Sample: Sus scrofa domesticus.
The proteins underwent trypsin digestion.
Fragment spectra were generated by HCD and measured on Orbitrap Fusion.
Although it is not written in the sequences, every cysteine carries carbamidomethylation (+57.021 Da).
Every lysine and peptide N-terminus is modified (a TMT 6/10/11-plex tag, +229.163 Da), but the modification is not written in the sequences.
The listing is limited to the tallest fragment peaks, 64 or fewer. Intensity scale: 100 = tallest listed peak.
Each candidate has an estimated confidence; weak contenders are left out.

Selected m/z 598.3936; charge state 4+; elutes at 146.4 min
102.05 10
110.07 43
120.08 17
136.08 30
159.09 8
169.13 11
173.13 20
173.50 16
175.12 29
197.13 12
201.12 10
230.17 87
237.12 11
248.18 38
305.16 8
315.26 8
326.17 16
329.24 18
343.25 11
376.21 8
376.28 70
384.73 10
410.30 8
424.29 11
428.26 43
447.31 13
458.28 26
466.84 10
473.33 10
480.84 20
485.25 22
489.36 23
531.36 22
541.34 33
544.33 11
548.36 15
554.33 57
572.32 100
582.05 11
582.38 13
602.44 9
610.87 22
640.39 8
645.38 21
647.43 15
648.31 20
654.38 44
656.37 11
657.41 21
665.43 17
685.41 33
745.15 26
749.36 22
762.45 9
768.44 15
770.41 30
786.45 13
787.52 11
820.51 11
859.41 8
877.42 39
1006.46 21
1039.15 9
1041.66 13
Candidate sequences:
  LKFLTPLKDVTAK (99%)
Calculated monoisotopic mass: 2389.5484 Da
Share of listed intensity explained: 25%
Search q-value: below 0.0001
Order not shown by the fragments: K2-F3, P6-K8
Annotation: y1 (376.28) | y2 (447.31) | y3 (548.36) | y4 (647.43) | y5 (762.45) | y8++ (665.43) | b1 (343.25) | b3++ (424.29) | b4++ (480.84) | b5++ (531.36) | b9+++ (582.05) | a1 (315.26) | imm F (120.08) | intact tag (230.17) | b9+++ isotope (582.38)
Likely also present: VENLTEGATYYFR, charge 3, m/z 597.98; its peaks: y1 (175.12) | b2 (458.28) | y3 (485.25) | b3 (572.32) | y4 (648.31) | b4 (685.41) | y5 (749.36) | b5 (786.45) | y7 (877.42) | y8 (1006.46)